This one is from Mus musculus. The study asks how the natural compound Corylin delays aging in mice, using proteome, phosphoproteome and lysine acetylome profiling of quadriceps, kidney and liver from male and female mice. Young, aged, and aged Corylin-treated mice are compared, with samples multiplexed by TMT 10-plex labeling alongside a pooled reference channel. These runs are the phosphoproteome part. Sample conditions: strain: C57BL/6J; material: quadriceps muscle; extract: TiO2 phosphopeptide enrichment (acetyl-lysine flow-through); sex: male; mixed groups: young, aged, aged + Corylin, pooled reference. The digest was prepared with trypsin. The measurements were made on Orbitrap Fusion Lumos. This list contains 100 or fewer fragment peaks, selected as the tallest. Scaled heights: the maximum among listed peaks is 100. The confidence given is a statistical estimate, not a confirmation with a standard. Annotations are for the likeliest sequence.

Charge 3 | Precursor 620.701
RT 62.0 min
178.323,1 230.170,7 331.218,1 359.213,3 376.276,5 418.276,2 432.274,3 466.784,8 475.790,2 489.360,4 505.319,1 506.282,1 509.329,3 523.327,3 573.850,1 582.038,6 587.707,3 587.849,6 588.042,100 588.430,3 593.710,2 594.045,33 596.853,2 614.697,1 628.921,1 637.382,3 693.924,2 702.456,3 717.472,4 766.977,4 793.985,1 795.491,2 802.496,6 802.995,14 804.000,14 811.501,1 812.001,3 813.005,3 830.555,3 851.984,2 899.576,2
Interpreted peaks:
intact tag	230.170
a1	331.218
b1	359.213
y1	376.276
b3 2+	432.274
b4-H3PO4 2+	466.784
y2	489.360
b2	506.282
b5-H3PO4 2+	523.327
b6-H3PO4 2+	587.849
precursor-H3PO4 3+	588.042
y3	588.430
precursor-H2O 3+	614.697
y7-H3PO4 2+	628.921
b7-H3PO4 2+	637.382
b8-H3PO4 2+	693.924
y8-H3PO4 2+	702.456
y4	717.472
y5	830.555
y6-H3PO4	899.576
Call: [TMT6plex]-EFK[TMT6plex]S[Phospho]IEVLK[TMT6plex], 99%
Elemental formula: C75[13C]12H146N14[15N]3O24P; Matched intensity: 60%; Cleavages seen: 8 of 8; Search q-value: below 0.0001; Organism: Mus musculus; Observed mass: 1859.081 Da